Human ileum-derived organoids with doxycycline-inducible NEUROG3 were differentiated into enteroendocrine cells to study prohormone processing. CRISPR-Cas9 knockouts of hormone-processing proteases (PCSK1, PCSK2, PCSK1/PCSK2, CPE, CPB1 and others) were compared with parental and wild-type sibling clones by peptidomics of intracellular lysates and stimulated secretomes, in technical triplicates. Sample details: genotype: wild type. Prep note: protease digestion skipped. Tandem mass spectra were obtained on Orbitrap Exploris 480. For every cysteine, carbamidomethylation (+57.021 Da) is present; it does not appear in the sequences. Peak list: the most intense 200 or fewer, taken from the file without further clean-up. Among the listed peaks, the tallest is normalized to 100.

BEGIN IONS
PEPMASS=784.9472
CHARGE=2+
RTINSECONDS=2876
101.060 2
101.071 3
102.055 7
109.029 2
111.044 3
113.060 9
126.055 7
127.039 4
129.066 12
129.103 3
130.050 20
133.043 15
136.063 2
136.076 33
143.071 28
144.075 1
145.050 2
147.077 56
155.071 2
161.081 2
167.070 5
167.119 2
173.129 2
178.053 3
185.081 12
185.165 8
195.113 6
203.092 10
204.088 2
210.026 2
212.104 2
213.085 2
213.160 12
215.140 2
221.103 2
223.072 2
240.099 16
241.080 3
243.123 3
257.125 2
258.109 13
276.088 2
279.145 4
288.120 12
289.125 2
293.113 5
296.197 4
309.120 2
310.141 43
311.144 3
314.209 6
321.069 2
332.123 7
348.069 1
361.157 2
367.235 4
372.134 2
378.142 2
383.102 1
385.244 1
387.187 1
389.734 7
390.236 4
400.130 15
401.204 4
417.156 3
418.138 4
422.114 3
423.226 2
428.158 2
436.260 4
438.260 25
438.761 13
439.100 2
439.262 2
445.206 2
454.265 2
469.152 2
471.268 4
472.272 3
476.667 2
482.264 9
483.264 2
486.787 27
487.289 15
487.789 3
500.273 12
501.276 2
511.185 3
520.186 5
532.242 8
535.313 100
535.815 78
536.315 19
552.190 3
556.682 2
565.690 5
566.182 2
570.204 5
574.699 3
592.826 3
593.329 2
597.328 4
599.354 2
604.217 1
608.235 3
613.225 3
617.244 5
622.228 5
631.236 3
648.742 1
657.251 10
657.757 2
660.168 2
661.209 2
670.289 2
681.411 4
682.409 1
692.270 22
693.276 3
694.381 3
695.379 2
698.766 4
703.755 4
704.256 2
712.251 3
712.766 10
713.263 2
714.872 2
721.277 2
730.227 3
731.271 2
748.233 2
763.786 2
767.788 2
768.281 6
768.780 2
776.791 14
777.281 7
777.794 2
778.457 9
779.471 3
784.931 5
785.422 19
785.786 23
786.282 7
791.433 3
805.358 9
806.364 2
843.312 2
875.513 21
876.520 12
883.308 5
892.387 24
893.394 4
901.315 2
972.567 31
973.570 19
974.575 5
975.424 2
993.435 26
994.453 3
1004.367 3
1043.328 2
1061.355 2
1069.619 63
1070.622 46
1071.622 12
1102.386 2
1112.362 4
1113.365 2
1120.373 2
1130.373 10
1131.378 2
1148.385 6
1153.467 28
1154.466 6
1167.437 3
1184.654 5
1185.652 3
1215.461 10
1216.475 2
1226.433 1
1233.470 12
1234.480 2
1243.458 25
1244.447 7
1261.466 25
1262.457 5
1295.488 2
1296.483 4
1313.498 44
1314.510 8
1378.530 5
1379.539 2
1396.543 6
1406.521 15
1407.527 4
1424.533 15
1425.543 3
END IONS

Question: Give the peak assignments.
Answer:
mz,ion
102.055,imm E
185.165,a2
213.160,b2
288.120,internal TAD
289.125,internal TAD 13C
296.197,b3-H2O
310.141,internal DPP
311.144,internal DPP 13C
314.209,b3
367.235,b4-H2O
385.244,b4
389.734,y7 2+
390.236,y7 2+ 13C
401.204,internal LTAD
438.260,y8 2+
438.761,y8 2+ 13C
439.262,y8 2+ 13C2
471.268,y4
482.264,b5-H2O
483.264,b5-H2O 13C
486.787,y9 2+
487.289,y9 2+ 13C
487.789,y9 2+ 13C2
500.273,b5
501.276,b5 13C
535.313,y10 2+
535.815,y10 2+ 13C
536.315,y10 2+ 13C2
592.826,y11 2+
593.329,y11 2+ 13C
597.328,b6
599.354,internal PPPPPL
681.411,y6
682.409,y6 13C
694.381,b7
695.379,b7 13C
778.457,y7
791.433,b8
875.513,y8
876.520,y8 13C
972.567,y9
973.570,y9 13C
974.575,y9 13C2
1069.619,y10
1070.622,y10 13C
1071.622,y10 13C2
1184.654,y11
1185.652,y11 13C

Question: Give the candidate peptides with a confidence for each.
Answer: VLTADPPPPPLPAER-(amid)
How sure: near certain
Lower-ranked matches: none close